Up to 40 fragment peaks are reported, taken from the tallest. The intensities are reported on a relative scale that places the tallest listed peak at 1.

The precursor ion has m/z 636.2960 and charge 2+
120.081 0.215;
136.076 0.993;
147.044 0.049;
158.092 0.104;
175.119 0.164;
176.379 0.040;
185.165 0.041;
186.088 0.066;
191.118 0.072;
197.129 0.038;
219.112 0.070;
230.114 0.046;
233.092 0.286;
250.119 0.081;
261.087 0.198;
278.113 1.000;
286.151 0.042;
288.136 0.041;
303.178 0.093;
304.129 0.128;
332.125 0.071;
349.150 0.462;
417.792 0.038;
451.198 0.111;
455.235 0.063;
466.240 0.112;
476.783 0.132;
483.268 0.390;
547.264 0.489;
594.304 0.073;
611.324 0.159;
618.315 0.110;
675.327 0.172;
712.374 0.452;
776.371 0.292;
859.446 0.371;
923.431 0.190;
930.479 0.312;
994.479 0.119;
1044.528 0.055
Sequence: YNAFTQPM[+15.9949]QR 99%
Modified residues: oxidation on M8; Molecular formula: C55H82N16O17S; Share of listed intensity explained: 84%; Species: Salpingoeca rosetta; Neutral mass: 1270.577 Da; Residues whose order the peaks leave open: Y1-N2, P7-M8
Labelled peaks:
278.113	b2
136.076	Imm-Y
547.264	y4
349.150	b3
712.374	y6-CH4SO
483.268	y4-CH4SO
859.446	y7-CH4SO
930.479	y8-CH4SO
776.371	y6
120.081	Imm-F
261.087	b2-NH3
923.431	y7
675.327	y5
175.119	y1
611.324	y5-CH4SO
994.479	y8
158.092	y1-NH3
303.178	y2
250.119	a2
191.118	int(AF-CO)
332.125	b3-NH3
219.112	int(AF)
186.088	int(NA)
1044.528	y9-CH4SO
230.114	int(TQ)
286.151	y2-NH3

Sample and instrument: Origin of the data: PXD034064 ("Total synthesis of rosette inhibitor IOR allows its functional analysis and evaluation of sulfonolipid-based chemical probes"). enzyme=trypsin.